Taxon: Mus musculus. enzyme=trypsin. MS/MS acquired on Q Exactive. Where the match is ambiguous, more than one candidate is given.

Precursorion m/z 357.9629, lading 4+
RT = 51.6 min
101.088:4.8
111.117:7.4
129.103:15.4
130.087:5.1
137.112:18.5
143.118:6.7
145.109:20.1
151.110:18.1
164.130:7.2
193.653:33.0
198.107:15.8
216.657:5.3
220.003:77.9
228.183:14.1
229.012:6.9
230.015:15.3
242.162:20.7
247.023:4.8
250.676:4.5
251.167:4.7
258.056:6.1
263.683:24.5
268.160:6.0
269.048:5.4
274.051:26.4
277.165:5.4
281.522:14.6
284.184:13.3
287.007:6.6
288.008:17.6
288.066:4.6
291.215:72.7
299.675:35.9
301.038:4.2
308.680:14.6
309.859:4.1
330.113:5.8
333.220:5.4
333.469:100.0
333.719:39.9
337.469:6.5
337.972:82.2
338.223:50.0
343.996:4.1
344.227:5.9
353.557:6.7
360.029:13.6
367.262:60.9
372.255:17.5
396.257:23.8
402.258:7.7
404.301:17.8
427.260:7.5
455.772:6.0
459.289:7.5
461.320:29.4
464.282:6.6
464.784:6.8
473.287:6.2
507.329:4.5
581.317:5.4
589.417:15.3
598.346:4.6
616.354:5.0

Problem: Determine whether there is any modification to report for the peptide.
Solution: Yes, the following: an iTRAQ 4-plex tag on the N-terminus, phosphorylation on S3, an iTRAQ 4-plex tag on K5 and an iTRAQ 4-plex tag on K8.

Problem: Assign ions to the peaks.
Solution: whole tag (145.11), b1^2+ (151.11), b3-H3PO4^2+ (242.16), y1 (291.22), b4-H3PO4^2+ (299.68), parent-H3PO4^4+ (333.47), parent-H3PO4^4+ M+1 (333.72), y4^2+ (367.26), y2 (404.30), y6-H3PO4^2+ (459.29), y3 (461.32), b6-H3PO4^2+ (464.28), b6-H3PO4^2+ M+1 (464.78), b4-H3PO4 (598.35)

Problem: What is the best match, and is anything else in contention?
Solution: (+144.10)-RLS(+79.97)DK(+144.10)GLK(+144.10) 99%

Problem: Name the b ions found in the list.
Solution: b1.

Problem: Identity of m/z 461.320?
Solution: m/z 461.320: y3, the last 3 residues (GLK), charge 1+.

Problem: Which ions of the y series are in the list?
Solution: y1, y2, y3 and y4.

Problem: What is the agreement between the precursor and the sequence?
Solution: The computed m/z is 357.9629; the error is therefore -0.1 ppm.